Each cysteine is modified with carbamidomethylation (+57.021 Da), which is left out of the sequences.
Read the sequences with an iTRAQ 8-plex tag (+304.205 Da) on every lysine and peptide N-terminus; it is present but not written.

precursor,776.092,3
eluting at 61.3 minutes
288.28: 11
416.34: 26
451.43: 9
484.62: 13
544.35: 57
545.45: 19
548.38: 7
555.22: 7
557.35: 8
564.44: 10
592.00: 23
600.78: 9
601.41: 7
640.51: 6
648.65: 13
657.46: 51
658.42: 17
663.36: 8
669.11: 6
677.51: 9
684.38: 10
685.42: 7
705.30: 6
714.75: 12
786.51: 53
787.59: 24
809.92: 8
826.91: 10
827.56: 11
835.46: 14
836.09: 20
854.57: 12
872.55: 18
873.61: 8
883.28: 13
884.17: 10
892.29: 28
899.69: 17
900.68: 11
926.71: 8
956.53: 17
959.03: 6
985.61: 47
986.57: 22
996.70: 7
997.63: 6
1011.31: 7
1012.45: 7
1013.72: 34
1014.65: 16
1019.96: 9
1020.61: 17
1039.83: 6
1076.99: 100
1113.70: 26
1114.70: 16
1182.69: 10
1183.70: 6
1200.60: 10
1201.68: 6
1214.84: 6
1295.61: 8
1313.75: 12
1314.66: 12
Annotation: 288.28 y(2) +LR; 416.34 y(3) +Q; 544.35 y(4) +Q; 657.46 y(5) +L; 786.51 y(6) +E; 899.69 y(7) +L; 1013.72 y(8) +N; 684.38 b(3) +SYE; 872.55 b(5) +ST; 985.61 b(6) +I; 1113.70 b(7) +Q; 1200.60 b(8) +S; 600.78 b(8)²⁺; 1313.75 b(9) +L; 714.75 b(10)²⁺ +N; 835.46 b(12)²⁺ +LE; 892.29 b(13)²⁺ +L; 1076.99 b(16)²⁺ +QQL; 640.51 y(5)-NH3; 996.70 y(8)-NH3; 959.03 y(16)-H2O²⁺; 854.57 b(5)-H2O; 1182.69 b(8)-H2O; 592.00 b(8)-H2O²⁺; 648.65 b(9)-H2O²⁺; 883.28 b(13)-H2O²⁺; 1011.31 b(15)-H2O²⁺; 545.45 y(4) iso1; 658.42 y(5) iso1; 787.59 y(6) iso1; 873.61 b(5) iso1; 900.68 y(7) iso1; 986.57 b(6) iso1; 1014.65 y(8) iso1; 1114.70 b(7) iso1; 1201.68 b(8) iso1; 1314.66 b(9) iso1
Proposed sequence: SYESTIQSLNLELQQLR
Confidence: 99%
Close rivals: n/a
PTMs: only the fixed ones; Chemical formula: C94[13C]7H168N27[15N]O34; Bond coverage: 13 of 16; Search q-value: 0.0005; Precursor neutral mass: 2325.254 Da; Stretches of unproven order: S1-E3, S4-T5

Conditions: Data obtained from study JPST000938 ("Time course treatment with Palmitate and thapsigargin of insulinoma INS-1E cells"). The sample was obtained from Rattus rattus. Recorded for this sample: material: INS-1E insulinoma cells; strain: INS-1E. enzyme=trypsin. The measurements used LTQ Orbitrap Velos as the mass spectrometer and CID for fragmentation. The fragment scans are low resolution (about ±0.5 m/z).